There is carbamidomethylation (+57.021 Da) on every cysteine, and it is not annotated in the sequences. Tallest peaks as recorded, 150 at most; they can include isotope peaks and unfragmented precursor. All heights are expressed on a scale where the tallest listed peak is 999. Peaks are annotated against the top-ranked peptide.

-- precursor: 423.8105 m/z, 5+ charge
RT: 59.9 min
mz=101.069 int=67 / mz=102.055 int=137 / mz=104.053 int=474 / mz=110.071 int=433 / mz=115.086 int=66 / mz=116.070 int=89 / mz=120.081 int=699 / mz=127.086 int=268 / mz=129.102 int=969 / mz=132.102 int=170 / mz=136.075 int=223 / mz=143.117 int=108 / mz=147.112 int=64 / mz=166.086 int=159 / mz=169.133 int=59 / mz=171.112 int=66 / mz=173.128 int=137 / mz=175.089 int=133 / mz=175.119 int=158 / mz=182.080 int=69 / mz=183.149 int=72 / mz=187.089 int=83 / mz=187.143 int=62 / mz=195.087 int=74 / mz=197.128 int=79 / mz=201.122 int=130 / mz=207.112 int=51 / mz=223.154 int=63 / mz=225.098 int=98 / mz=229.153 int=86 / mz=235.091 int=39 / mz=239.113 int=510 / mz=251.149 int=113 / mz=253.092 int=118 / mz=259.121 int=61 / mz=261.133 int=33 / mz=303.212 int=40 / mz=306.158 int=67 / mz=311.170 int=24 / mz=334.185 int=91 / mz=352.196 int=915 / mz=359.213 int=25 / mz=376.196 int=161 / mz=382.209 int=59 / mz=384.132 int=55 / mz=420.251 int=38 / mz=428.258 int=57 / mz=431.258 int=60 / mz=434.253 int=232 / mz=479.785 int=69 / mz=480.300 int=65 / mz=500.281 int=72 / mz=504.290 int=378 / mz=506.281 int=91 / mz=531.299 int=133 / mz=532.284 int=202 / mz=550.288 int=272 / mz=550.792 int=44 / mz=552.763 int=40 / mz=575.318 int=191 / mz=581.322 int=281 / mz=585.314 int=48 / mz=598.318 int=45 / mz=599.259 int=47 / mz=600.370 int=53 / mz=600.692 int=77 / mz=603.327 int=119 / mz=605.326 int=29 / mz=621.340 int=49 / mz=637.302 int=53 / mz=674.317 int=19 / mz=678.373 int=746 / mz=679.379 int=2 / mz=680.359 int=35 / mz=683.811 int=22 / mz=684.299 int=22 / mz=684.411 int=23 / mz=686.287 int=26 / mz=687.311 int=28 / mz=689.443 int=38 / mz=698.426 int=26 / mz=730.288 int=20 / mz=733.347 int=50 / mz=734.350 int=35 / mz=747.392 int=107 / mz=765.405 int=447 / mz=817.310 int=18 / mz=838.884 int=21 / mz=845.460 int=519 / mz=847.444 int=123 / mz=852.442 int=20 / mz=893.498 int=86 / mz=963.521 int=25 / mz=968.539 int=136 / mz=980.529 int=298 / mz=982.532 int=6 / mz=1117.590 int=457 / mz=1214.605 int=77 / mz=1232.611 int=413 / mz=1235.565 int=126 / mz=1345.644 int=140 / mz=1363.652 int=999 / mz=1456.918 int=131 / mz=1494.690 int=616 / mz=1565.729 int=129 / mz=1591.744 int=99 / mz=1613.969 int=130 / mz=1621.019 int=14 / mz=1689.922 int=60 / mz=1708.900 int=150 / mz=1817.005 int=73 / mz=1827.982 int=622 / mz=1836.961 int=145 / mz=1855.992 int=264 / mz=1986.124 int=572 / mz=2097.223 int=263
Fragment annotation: 104.053 = immonium M | 110.071 = immonium H | 120.081 = immonium F | 129.102 = y1-H2O | 147.112 = y1 | 223.154 = int HL-CO | 225.098 = int HS | 239.113 = b2 | 251.149 = int HL | 253.092 = int DH | 303.212 = y2 | 311.170 = b6^2 | 334.185 = b3-H2O | 352.196 = b3 | 384.132 = int MDH | 434.253 = y3 | 532.284 = b5-H2O | 581.322 = y4 | 603.327 = b6-H2O | 678.373 = y5 | 679.379 = y5 iso1 | 747.392 = y6-H2O | 765.405 = y6 | 893.498 = y7 | 980.529 = y8 | 1117.590 = y9 | 1214.605 = y10-H2O | 1232.611 = y10 | 1345.644 = y11-H2O | 1363.652 = y11 | 1494.690 = y12 | 1565.729 = y13
Suggested sequence: THLPTAMMDHSKSPFMRK [99%]
PTMs: none
Elemental formula: C91H147N27O25S3
Monoisotopic mass: 2114.0224 Da
Backbone bonds with an ion: 15 of 17
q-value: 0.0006
Source protein: Sulfotransferase 1B1 (Sult1b1, Q9QWG7)
Residues: 242-259
Organism: Mus musculus
Precursor neutral mass: 2114.016 Da
Residues whose order the peaks leave open: T1-H2, P4-T5

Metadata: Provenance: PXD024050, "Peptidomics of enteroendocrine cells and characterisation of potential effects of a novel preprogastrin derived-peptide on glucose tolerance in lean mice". Species sampled: Mus musculus. Peptidomics of mouse enteroendocrine cells (FACS-purified NeuroD1/YFP-positive cells), gastrointestinal tissue and primary intestinal culture supernatants to identify novel gut-derived peptides. Designs include regional comparison along the gut, basal versus forskolin/IBMX/glucose-stimulated secretion, and lean versus high fat diet-fed mice. Selected candidate peptides were then tested in vivo for effects on glucose tolerance. Digestion: none; peptides measured without protease treatment. Analysis was carried out on Q Exactive.